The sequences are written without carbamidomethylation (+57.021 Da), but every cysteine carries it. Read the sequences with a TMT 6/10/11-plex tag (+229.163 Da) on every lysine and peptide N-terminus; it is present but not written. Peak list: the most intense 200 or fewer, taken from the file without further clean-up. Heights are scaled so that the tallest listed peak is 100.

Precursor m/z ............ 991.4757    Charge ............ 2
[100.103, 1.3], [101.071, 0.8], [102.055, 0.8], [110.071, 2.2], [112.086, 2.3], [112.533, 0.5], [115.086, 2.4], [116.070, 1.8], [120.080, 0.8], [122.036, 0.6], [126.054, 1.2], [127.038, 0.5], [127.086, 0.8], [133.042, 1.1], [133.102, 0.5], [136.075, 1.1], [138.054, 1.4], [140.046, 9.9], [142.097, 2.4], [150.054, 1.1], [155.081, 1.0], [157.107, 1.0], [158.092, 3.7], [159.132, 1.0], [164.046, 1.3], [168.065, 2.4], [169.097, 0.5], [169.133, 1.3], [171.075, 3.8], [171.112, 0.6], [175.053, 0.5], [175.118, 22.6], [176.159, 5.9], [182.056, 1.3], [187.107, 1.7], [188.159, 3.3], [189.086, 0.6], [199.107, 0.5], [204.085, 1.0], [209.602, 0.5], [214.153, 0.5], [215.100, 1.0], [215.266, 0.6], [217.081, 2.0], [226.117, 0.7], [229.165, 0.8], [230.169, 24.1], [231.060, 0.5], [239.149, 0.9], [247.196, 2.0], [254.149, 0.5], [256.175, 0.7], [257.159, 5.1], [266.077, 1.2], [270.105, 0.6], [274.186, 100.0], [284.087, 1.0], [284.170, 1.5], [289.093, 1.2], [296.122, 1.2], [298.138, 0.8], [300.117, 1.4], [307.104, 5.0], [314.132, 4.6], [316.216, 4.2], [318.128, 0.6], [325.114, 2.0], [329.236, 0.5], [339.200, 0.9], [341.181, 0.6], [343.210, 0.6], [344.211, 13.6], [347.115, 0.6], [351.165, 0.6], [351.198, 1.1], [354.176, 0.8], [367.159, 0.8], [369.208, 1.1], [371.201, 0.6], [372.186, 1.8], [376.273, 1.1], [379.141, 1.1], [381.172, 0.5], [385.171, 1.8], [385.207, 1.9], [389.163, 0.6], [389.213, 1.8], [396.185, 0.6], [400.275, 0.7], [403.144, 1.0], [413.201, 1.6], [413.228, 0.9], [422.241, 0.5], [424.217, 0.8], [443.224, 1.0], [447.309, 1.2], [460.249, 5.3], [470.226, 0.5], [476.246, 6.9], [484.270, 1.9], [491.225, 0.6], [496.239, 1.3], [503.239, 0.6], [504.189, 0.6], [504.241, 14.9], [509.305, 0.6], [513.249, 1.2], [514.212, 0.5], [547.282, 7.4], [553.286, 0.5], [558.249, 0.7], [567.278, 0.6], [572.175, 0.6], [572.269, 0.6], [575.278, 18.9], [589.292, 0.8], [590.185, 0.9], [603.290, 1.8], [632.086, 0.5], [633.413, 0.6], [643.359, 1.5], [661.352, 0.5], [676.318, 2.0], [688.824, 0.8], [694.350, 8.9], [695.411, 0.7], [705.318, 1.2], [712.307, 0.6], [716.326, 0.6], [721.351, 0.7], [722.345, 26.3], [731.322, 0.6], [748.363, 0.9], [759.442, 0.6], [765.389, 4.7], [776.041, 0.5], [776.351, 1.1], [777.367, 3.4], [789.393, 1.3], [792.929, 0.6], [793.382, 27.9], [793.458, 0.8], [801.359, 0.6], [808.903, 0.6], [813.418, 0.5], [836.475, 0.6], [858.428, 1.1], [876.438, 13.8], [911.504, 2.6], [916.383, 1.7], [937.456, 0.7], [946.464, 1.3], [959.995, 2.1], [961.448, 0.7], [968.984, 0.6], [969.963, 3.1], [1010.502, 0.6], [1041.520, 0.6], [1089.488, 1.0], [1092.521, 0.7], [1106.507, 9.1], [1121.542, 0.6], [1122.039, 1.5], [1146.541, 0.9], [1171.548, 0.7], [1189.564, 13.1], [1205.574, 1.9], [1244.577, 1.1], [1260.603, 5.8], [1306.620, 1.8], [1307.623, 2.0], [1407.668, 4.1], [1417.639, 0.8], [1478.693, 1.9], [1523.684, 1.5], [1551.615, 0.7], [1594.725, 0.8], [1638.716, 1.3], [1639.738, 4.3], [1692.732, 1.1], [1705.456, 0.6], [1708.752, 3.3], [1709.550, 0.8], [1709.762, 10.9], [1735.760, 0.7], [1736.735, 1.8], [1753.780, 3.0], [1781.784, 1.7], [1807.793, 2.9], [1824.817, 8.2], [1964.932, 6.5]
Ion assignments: y1 +R 175.118; y2 +V 274.186; y3 +D 389.213; y4 +A 460.249; y5 +E 589.292; y6 +S 676.318; y7 +T 777.367; y8 +V 876.438; y9^2 +D 496.239; y11 +PT 1189.564; y12 +A 1260.603; y13 +F 1407.668; y14 +A 1478.693; b1 +N 344.211; b2 +C 504.241; b3 +A 575.278; b4 +F 722.345; b5 +A 793.382; b8 +PTD 1106.507; b9 +V 1205.574; b10 +T 1306.620; b14 1708.752; y1-H2O 157.107; y1-NH3 158.092; y2-H2O 256.175; y2-NH3 257.159; y3-H2O 371.201; y3-NH3 372.186; y4-NH3 443.224; y5-NH3 572.269; y8-H2O 858.428; y11-H2O 1171.548; b3-NH3 558.249; b4-NH3 705.318; b5-NH3 776.351; b8-NH3 1089.488; a1 316.216; a2 476.246; a3 547.282; a4 694.350; a5 765.389; int(AP) 169.097; int(TS-H2O) 171.075; int(PT-CO) 171.112; int(DV-CO) 187.107; int(TS) 189.086; int(PT) 199.107; int(DV) 215.100; int(TD) 217.081; int(PTD-H2O) 296.122; int(TSE-H2O) 300.117; int(PTD) 314.132; int(TSE) 318.128; int(CAF) 379.141; int(APTD) 385.171; int(TSEA) 389.163; int(SEAD) 403.144; int(PTDV) 413.201; imm(E) 102.055; imm(R-NH3) 112.086; imm(F) 120.080; imm(C(cam)) 133.042; cleaved tag 230.169; b10 iso1 1307.623
Best candidate: NCAFAPTDVTSEADVR
Probability: 0.99
Close rivals: none
Modified residues: only the fixed ones
Formula: C80[13C]4H133N22[15N]O30S
Monoisotopic mass: 1980.9414 Da
Mass error: -2.3 ppm
Intensity explained: 70%
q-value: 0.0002
Measured neutral mass: 1980.937 Da
Order not fixed by the main ion series: P6-T7

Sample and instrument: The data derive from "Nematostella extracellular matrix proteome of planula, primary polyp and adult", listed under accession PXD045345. Sample origin: Nematostella vectensis. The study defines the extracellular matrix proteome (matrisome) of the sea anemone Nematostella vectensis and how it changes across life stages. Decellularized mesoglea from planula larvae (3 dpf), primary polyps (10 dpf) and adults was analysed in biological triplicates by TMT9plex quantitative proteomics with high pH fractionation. Sample conditions: material: decellularized mesoglea (extracellular matrix). For digestion, trypsin was used. The spectra were recorded on Q Exactive.